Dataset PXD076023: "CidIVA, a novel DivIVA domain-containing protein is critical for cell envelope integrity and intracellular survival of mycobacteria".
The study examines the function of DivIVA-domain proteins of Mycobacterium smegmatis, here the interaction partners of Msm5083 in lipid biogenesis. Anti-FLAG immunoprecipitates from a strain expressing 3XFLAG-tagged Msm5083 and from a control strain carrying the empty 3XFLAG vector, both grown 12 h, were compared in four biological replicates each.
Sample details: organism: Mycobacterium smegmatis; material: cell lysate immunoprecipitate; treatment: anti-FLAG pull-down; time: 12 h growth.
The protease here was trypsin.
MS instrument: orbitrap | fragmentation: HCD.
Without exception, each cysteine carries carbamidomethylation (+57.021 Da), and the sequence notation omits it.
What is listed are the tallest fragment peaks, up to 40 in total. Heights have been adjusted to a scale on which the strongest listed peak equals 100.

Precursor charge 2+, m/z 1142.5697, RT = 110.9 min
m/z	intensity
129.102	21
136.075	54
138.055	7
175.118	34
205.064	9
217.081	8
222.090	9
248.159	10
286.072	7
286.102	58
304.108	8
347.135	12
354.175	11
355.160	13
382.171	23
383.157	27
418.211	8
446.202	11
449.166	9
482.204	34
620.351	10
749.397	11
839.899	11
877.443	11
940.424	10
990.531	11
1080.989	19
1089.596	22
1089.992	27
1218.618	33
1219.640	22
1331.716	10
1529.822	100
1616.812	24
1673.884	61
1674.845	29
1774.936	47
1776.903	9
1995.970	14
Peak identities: 175.118 is y(1) +R, 620.351 is y(5), 749.397 is y(6) +Q[Deamidated], 877.443 is y(7) +Q, 990.531 is y(8) +L, 1089.596 is y(9) +V, 1218.618 is y(10) +E, 1331.716 is y(11) +I, 1529.822 is y(13) +PT, 1673.884 is y(15) +GS, 1774.936 is y(16) +T, 347.135 is b(4), 446.202 is b(5)-CH4SO, 205.064 is int. M[Oxidation]G, 136.075 is Y immonium
Top hit: AAM[Oxidation]GYTGSPTIEVLQQ[Deamidated]AQFVR - 80%; alternatively AAM[Oxidation]GYTGSPTIEVLQ[Deamidated]QAQFVR - 10%; alternatively AAM[Oxidation]GYTGSPTIEVLQQAQ[Deamidated]FVR - 5%